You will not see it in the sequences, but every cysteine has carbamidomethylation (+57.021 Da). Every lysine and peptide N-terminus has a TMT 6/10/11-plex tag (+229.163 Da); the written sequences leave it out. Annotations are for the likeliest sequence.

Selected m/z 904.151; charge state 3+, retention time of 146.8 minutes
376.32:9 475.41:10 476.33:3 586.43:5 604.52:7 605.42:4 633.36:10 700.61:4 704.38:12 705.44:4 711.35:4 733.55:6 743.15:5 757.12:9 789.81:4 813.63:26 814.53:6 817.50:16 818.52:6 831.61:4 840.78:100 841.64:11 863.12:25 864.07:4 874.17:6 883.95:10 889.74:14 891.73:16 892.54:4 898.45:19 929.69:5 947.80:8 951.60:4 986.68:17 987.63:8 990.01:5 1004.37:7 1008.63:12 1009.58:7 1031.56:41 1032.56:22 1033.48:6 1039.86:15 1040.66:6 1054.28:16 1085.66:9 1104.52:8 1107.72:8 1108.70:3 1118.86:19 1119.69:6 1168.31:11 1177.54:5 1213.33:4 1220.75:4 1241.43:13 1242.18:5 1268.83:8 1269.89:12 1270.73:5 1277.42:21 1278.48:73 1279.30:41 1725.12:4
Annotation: none
ID: not identified

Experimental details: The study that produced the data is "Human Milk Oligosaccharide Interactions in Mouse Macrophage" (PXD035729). Origin (species): Mus musculus. Experimental condition: strain: RAW 264.7; material: macrophage cells; extract: streptavidin enrichment of probe-crosslinked proteins. Proteins were subjected to digestion with trypsin. Peptides were fragmented with CID. Fragment masses are of low resolution, good to about 0.5 m/z.